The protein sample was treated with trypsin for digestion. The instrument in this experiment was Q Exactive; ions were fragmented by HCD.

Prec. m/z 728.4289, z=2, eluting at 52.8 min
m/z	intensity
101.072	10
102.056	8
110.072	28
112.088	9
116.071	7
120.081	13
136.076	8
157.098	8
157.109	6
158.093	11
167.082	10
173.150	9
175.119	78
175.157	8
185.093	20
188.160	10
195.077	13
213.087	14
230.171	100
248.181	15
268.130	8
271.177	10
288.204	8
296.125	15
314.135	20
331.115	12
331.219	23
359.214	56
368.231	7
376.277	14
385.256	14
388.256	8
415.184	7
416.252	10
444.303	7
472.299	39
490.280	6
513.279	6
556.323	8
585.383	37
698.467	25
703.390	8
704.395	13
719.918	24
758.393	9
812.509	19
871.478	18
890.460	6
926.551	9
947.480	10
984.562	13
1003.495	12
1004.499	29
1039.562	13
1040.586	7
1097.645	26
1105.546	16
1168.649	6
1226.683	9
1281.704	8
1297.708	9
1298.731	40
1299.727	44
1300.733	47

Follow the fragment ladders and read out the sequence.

A precursor at m/z 728.4289 with charge 2+ means a neutral mass of 1454.843 Da.

y series | from C-terminus | start H2O + H+ (19.018):
y1 175.119: +156.101 = R
y2 288.204: +113.085 = L/I
y ion 758.393: +470.189 = unidentified residues
y ion 871.478: +113.085 = L/I
y ion 984.562: +113.084 = L/I
y ion 1097.645: +113.083 = L/I
From the last y ion up to MH+: 358.21 = E with the terminal +229.16

Starting from a proton (1.007), the b series reads from the N-terminus:
b1 359.214: +358.207 = E with the terminal +229.16
b2 472.299: +113.085 = L/I
b3 585.383: +113.084 = L/I
b4 698.467: +113.084 = L/I
b5 812.509: +114.042 = N
b6 926.551: +114.042 = N
b8 1168.649: +242.098 = a gap that could be N + Q
Remainder from the last b ion to MH+ minus water: 269.19 = a gap that could be L/I + R

Together the steps give [TMT6plex]-ELLLNN<gap 242.098>LR, with each open stretch written as its mass. L stands for leucine or isoleucine, which have the same mass.

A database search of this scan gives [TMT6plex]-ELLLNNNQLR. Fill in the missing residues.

242.098 = NQ (calculated 242.102)
The peptide's calculated mass is 1454.841 Da.

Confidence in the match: near certain, 99%
Identified fragments:
101.072 Q immonium
102.056 E immonium
112.088 R-NH3 immonium
157.109 y1-H2O
158.093 y1-NH3
175.119 y1
230.171 whole tag
271.177 y2-NH3
288.204 y2
331.219 a1
359.214 b1
444.303 a2
472.299 b2
513.279 y4-NH3
585.383 b3
698.467 b4
719.918 prec-NH3²⁺
758.393 y6
812.509 b5
871.478 y7
926.551 b6
984.562 y8
1097.645 y9
1168.649 b8